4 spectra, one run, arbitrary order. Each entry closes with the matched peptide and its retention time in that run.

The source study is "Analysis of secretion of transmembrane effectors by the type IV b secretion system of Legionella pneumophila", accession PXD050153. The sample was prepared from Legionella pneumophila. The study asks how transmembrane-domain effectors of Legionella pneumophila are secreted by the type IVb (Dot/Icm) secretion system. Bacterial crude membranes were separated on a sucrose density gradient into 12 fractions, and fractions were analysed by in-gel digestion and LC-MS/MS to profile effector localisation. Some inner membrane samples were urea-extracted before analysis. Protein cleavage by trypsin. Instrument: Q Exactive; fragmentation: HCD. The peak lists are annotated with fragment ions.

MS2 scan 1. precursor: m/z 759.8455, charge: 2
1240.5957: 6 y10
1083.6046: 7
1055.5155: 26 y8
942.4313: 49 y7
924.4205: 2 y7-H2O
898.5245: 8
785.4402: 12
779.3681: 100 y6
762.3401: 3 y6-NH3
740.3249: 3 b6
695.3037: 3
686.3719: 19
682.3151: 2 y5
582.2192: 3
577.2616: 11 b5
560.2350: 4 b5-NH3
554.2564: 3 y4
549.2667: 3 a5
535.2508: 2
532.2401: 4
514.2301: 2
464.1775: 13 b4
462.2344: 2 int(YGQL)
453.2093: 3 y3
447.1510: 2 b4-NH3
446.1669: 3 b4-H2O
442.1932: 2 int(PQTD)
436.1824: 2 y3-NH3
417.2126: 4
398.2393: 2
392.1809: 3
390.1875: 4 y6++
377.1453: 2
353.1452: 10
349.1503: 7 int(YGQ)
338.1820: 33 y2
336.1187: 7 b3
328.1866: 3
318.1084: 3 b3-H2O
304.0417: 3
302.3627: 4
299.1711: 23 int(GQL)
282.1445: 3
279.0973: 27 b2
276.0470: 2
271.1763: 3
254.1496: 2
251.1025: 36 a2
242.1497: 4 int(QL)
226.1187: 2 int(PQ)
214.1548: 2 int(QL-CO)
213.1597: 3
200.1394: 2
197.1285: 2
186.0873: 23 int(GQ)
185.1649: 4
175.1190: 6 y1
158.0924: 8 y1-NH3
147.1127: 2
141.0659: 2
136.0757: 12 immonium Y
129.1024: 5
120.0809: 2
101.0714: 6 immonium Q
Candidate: DYGQLYPQTDYR
Probability correct: 99%
RT (min): 26.0

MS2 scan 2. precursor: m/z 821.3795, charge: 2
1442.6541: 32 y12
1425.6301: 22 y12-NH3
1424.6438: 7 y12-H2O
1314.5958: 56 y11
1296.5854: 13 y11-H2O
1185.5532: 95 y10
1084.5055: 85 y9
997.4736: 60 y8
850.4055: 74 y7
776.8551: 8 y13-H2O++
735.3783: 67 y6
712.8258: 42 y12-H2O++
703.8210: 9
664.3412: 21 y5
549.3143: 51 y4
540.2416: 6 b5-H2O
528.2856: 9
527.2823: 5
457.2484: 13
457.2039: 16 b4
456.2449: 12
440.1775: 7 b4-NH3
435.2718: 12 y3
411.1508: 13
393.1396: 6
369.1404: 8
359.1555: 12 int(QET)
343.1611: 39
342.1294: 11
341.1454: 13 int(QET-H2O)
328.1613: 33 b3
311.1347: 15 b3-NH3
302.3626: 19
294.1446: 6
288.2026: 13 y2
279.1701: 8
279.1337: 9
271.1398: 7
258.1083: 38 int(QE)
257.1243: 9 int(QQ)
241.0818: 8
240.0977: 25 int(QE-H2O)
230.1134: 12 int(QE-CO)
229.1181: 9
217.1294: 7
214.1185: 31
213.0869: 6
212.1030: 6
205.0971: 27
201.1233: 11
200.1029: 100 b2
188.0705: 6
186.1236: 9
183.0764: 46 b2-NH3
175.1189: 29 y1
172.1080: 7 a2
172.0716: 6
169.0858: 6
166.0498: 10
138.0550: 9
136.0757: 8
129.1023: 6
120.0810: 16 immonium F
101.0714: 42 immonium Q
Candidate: AQQETSFDADNFLR
Probability correct: 99%
RT (min): 33.2

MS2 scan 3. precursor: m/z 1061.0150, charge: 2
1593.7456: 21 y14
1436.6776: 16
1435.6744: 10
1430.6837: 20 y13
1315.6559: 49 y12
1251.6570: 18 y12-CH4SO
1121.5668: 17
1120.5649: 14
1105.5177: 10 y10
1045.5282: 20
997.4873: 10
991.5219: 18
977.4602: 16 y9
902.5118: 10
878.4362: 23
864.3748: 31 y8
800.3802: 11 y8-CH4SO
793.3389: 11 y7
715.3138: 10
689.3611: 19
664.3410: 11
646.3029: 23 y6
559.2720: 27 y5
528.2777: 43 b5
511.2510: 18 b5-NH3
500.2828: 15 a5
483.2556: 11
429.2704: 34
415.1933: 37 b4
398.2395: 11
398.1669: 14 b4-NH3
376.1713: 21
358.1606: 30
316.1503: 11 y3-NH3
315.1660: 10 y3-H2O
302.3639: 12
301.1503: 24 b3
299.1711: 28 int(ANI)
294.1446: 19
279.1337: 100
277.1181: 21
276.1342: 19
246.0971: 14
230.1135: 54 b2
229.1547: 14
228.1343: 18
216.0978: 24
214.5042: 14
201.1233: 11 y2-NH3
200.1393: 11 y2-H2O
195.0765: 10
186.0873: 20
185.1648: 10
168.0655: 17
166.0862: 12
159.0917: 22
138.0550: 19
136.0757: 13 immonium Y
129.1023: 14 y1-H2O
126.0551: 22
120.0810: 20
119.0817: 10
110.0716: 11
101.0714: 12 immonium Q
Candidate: TQANIYDPIQIAM(ox)SPEDAK
Probability correct: 99%
RT (min): 34.4

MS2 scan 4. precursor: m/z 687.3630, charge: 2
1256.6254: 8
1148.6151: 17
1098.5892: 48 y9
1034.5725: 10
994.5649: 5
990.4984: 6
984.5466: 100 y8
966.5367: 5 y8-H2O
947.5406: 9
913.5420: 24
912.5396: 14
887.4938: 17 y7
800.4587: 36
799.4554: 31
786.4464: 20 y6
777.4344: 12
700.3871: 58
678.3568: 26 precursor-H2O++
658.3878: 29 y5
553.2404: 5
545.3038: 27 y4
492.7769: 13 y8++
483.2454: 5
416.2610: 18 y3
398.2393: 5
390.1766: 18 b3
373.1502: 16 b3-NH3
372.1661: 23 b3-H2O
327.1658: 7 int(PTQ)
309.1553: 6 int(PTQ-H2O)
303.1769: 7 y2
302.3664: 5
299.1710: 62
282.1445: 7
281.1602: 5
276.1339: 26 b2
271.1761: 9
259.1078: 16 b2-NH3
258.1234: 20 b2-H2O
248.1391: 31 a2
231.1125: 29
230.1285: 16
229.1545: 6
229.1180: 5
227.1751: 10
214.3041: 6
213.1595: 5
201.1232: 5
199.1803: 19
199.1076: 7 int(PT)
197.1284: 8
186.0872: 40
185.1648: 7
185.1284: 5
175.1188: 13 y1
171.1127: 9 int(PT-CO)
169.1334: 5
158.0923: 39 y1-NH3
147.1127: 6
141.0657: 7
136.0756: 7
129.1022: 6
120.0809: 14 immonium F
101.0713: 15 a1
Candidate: QFNPTQIELQR
Probability correct: 99%
RT (min): 28.8